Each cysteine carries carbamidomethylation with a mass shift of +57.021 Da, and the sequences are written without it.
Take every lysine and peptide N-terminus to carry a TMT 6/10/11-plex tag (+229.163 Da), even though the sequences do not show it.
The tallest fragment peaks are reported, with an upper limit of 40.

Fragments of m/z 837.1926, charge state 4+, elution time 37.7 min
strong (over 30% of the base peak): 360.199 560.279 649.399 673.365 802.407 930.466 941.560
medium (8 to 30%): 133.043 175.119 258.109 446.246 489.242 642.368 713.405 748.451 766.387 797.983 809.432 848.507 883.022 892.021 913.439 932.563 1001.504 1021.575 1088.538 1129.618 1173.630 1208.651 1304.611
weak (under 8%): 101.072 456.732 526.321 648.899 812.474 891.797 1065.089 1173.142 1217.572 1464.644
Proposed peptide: SEPVAVQKPTVTSVCSESAQELAEGQR - very high
PTMs: only the fixed ones; Chemical formula: C135[13C]8H239N37[15N]2O50S; Calculated monoisotopic mass: 3344.7288 Da; Precursor mass error: +3.7 ppm; Bond coverage: 21 of 26; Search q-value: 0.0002; Observed mass: 3344.741 Da; Order not fixed by the main ion series: S1-E2, P3-V4, Q7-K8, P9-T10, G25-Q26
Fragment matches:
- 101.07: Q immonium
- 133.04: C(cam) immonium
- 175.12: y1
- 258.11: int(QE)
- 360.20: y3
- 446.25: b2
- 456.73: y8-H2O^2+
- 489.24: y4
- 560.28: y5
- 642.37: b4
- 649.40: b8^2+
- 673.37: y6
- 713.41: b5
- 748.45: b10^2+
- 797.98: b11^2+
- 802.41: y7
- 812.47: b6
- 848.51: b12^2+
- 883.02: b13-H2O^2+
- 892.02: b13^2+
- 913.44: y8-NH3
- 930.47: y8
- 941.56: b14^2+
- 1001.50: y9
- 1021.58: b15^2+
- 1065.09: b16^2+
- 1088.54: y10
- 1129.62: b17^2+
- 1208.65: b19^2+
- 1217.57: y11
- 1304.61: y12
- 1464.64: y13

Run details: The sample comes from Rattus norvegicus. Experimental condition: material: adenohypophysis; multiplexed conditions: negative control and GnRH (gonadorelin) treated. Digest: trypsin. Which instrument and fragmentation? Q Exactive HF and HCD.